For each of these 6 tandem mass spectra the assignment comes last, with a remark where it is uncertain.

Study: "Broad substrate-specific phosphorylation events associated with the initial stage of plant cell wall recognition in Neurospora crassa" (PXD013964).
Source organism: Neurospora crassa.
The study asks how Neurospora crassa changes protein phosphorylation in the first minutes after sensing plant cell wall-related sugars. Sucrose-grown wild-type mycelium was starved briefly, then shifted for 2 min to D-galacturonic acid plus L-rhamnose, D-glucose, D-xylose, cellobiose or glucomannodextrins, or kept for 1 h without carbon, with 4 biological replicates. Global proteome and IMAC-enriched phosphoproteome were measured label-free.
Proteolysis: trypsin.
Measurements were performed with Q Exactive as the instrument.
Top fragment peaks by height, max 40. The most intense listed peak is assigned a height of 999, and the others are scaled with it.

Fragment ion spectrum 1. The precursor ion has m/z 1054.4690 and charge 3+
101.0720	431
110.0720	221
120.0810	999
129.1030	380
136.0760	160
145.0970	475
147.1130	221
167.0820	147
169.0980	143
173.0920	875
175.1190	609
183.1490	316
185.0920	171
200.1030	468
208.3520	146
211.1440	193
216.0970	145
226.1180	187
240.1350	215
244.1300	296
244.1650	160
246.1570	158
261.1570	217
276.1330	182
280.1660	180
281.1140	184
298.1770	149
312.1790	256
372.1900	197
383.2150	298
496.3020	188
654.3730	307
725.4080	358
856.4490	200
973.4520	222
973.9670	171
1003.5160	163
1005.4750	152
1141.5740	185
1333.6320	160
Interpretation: TAAQFSVS[+79.9663]PSTFQSPISS[+79.9663]SSFMASALAHR as its M+1 isotope (less likely); else TAAQFSVS[+79.9663]PSTFQSPISSSS[+79.9663]FMASALAHR as its M+1 isotope (less likely); else TAAQFSVSPSTFQS[+79.9663]PISS[+79.9663]SSFMASALAHR as its M+1 isotope (less likely); else TAAQFSVSPSTFQS[+79.9663]PISSSS[+79.9663]FMASALAHR as its M+1 isotope (less likely)
Annotation for the first candidate: 175.12 y1, 312.18 y2, 383.22 y3, 496.30 y4, 654.37 y6, 725.41 y7, 856.45 y8, 1003.52 y9, 173.09 b2, 244.13 b3, 372.19 b4, 1333.63 y13-H3PO4, 226.12 b3-H2O, 145.10 a2, 167.08 int(PS-H2O), 183.15 int(PI-CO), 185.09 int(PS), 200.10 int(AQ), 211.14 int(PI), 216.10 int(QS), 276.13 int(QF), 280.17 int(SPI-H2O), 298.18 int(SPI), 101.07 imm Q, 110.07 imm H, 120.08 imm F

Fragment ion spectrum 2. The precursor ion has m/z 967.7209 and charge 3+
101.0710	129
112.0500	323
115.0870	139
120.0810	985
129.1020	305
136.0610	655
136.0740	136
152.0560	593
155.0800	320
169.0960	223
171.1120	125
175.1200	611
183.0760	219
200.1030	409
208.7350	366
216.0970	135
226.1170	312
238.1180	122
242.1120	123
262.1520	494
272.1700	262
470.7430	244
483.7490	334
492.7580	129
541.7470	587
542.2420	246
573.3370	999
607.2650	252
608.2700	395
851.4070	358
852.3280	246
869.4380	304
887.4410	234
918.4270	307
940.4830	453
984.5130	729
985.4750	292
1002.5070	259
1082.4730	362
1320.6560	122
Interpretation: AQNTGTSTGS[+79.9663]FGSGSFAT[+79.9663]PGSTS[+79.9663]PTLSR (less likely); else AQNTGT[+79.9663]STGSFGSGSFAT[+79.9663]PGSTS[+79.9663]PTLSR (less likely); else AQNTGTSTGS[+79.9663]FGSGS[+79.9663]FATPGSTS[+79.9663]PTLSR (less likely); else AQNTGT[+79.9663]STGSFGSGS[+79.9663]FATPGSTS[+79.9663]PTLSR (less likely)
Annotation for the first candidate: 175.12 y1, 262.15 y2, 573.34 y5, 1082.47 y10, 541.75 y10^2, 200.10 b2, 984.51 y10-H3PO4, 492.76 y10-H3PO4^2, 183.08 b2-NH3, 155.08 int(PG), 216.10 int(NT), 242.11 int(PGS), 101.07 imm Q, 120.08 imm F

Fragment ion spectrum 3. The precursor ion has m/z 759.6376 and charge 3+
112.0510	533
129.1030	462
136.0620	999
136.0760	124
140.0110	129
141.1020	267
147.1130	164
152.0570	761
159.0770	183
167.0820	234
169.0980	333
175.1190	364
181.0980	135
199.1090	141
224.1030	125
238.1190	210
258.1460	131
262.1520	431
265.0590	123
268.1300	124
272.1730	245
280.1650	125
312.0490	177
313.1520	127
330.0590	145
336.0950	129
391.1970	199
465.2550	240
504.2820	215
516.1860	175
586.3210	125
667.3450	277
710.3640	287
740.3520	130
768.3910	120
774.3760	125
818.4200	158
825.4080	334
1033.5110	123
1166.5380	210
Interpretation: APS[+79.9663]PT[+79.9663]PSSKSNGT[+79.9663]GTYLESR (about even); else APS[+79.9663]PT[+79.9663]PSSKS[+79.9663]NGTGTYLESR (less likely); else APS[+79.9663]PT[+79.9663]PSS[+79.9663]KSNGTGTYLESR (less likely)
Annotation for the first candidate: 175.12 y1, 262.15 y2, 391.20 y3, 504.28 y4, 667.35 y5, 768.39 y6, 825.41 y7, 169.10 b2, 336.10 b3, 1166.54 y11-H3PO4, 238.12 b3-H3PO4, 516.19 b5-H3PO4, 141.10 a2, 136.08 imm Y

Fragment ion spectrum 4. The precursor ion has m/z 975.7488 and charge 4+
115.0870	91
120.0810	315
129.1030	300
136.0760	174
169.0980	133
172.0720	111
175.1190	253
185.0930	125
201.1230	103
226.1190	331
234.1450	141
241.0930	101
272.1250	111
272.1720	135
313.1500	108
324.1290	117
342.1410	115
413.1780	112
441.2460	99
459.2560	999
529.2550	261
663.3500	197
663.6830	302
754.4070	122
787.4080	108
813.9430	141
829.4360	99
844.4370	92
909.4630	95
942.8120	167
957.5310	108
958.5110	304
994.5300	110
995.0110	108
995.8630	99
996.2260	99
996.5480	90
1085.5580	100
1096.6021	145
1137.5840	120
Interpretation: GNSTASTTLPIQQRPATATTNKPNGIT[+79.9663]PAVAEAVPQSK as its M+2 isotope (less likely); else GNS[+79.9663]TASTTLPIQQRPATATTNKPNGITPAVAEAVPQSK as its M+2 isotope (less likely)
Annotation for the first candidate: 234.15 y2, 459.26 y4, 829.44 y8, 1096.60 y11, 172.07 b2, 129.10 y1-H2O, 441.25 y4-H2O, 241.09 b3-H2O, 342.14 b4-H2O, 413.18 b5-H2O, 272.13 int(AEA), 313.15 int(PQS)

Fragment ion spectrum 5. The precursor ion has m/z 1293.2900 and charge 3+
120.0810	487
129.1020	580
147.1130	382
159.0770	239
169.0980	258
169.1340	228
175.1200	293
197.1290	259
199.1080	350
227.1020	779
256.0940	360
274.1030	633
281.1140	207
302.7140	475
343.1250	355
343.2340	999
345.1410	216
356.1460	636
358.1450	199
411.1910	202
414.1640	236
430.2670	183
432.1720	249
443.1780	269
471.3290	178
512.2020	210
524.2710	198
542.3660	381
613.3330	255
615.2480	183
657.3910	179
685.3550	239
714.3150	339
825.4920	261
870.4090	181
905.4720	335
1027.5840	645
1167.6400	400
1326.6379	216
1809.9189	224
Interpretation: ASDASPEMEQVKGNELAIVPEESSIAS[+79.9663]PSSVDAKPVK as its M+1 isotope (highly likely)
Molecular formula: C161H267N42O64PS
Monoisotopic mass: 3875.8388 Da
Bond coverage: 10 of 36
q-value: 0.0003
Protein's organism: Neurospora crassa
Stretches of unproven order: A1-S2, P6-S27, P28-V31, P35-V36
Annotation: 147.11 y1, 343.23 y3, 471.33 y4, 542.37 y5, 657.39 y6, 1027.58 y10, 159.08 b2, 274.10 b3, 345.14 b4, 432.17 b5, 129.10 y1-H2O, 1167.64 y12-H3PO4, 1809.92 y18-H3PO4, 905.47 y18-H3PO4^2, 256.09 b3-H2O, 414.16 b5-H2O, 714.32 b14-NH3^2, 169.13 int(VP-CO), 197.13 int(VP), 199.11 int(PE-CO), 227.10 int(PE), 356.15 int(PEE), 358.15 int(PEM), 443.18 int(PEES), 615.25 int(PEMEQ)

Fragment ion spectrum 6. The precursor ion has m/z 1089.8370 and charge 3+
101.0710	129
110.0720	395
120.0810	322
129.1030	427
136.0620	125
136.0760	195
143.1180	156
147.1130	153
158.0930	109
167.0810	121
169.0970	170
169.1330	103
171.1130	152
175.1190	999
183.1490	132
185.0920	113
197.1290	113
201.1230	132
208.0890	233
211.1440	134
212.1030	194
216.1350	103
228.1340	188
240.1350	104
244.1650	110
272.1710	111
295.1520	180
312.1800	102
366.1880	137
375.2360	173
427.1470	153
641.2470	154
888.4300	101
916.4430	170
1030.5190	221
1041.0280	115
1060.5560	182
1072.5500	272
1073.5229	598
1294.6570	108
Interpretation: AVGANPNYVHTSGVDS[+79.9663]NHASFVEGSVVDSLR as its M+2 isotope (less likely); else AVGANPNY[+79.9663]VHTSGVDSNHASFVEGSVVDSLR as its M+2 isotope (less likely); else AVGANPNYVHTS[+79.9663]GVDSNHASFVEGSVVDSLR as its M+2 isotope (less likely); else AVGANPNYVHT[+79.9663]SGVDSNHASFVEGSVVDSLR as its M+2 isotope (less likely)
Annotation for the first candidate: 175.12 y1, 375.24 y3, 1060.56 y10, 1294.66 y12, 171.11 b2, 228.13 b3, 158.09 y1-NH3, 143.12 a2, 110.07 imm H, 120.08 imm F, 136.08 imm Y